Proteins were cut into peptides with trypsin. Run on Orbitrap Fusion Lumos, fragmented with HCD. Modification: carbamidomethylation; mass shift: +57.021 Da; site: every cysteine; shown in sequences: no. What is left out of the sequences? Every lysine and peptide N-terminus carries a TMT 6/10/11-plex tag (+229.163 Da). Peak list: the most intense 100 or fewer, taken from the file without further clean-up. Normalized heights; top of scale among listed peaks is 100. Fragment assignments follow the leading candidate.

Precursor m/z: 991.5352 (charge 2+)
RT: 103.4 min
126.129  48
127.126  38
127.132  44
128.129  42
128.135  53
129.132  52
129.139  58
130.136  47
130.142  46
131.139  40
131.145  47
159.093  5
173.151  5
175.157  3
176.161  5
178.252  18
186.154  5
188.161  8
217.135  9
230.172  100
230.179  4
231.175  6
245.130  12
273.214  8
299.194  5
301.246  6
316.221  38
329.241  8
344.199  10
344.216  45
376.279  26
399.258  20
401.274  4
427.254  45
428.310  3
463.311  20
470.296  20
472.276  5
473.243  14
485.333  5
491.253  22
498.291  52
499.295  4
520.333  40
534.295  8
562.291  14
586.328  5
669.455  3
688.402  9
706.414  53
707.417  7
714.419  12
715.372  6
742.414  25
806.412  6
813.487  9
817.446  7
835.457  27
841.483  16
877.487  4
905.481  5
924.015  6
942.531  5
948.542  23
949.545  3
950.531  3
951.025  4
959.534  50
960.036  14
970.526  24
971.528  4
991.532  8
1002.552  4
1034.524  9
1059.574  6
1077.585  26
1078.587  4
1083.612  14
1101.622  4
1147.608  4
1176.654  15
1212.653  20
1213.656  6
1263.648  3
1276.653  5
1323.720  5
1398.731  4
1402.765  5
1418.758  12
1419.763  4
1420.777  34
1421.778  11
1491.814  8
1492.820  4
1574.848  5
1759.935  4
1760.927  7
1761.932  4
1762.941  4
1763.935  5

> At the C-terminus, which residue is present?
Residue: lysine (K).

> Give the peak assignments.
- y(1), 376.279
- y(2), 463.311
- y(3), 520.333
- y(4), 706.414
- y(5), 835.457
- y(6), 948.542
- y(7), 1077.585
- y(8), 1176.654
- y(9), 1323.720
- y(10), 1420.777
- y(11), 1491.814
- b(1), 344.216
- b(2), 491.253
- b(3), 562.291
- b(5), 806.412
- b(6), 905.481
- b(7), 1034.524
- b(8), 1147.608
- b(9), 1276.653
- y(4)-H2O, 688.402
- y(5)-H2O, 817.446
- y(7)-H2O, 1059.574
- y(10)-H2O, 1402.765
- y(12)-CH4SO, 1574.848
- b(2)-CH4SO, 427.254
- b(2)-H2O, 473.243
- b(3)-CH4SO, 498.291
- b(5)-CH4SO, 742.414
- b(6)-CH4SO, 841.483
- b(7)-CH4SO, 970.526
- b(8)-CH4SO, 1083.612
- b(9)-CH4SO, 1212.653
- b(10)-CH4SO, 1398.731
- a(1), 316.221
- a(3), 534.295
- a(6), 877.487
- precursor-CH4SO++, 959.534
- precursor++, 991.532
- internal-PF-CO, 217.135
- internal-PF, 245.130
- internal-PFV, 344.199
- internal-PFVEL, 586.328
- internal-PFVELE, 715.372
- imm(W), 159.093
- cleaved tag, 230.172
- reporter ion, 126.129
- reporter ion, 127.126
- reporter ion, 127.132
- reporter ion, 128.129
- reporter ion, 128.135
- reporter ion, 129.132
- reporter ion, 129.139
- reporter ion, 130.136
- reporter ion, 130.142
- reporter ion, 131.139
- reporter ion, 131.145
- cleaved tag 13C, 231.175
- b(3)-CH4SO 13C, 499.295
- y(4) 13C, 707.417
- y(6) 13C, 949.545
- precursor-CH4SO++ 13C, 960.036
- b(7)-CH4SO 13C, 971.528
- y(7) 13C, 1078.587
- b(9)-CH4SO 13C, 1213.656
- y(10) 13C, 1421.778
- y(11) 13C, 1492.820

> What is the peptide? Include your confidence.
{"NM(+15.99)APFVELEWGSK": "99%"}

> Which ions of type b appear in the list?
b1, b2, b3, b5, b6, b7, b8 and b9.

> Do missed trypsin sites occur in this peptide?
None.

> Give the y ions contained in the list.
y1, y2, y3, y4, y5, y6, y7, y8, y9, y10 and y11.

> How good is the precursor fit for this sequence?
Expected m/z 991.5265; deviation +8.8 ppm.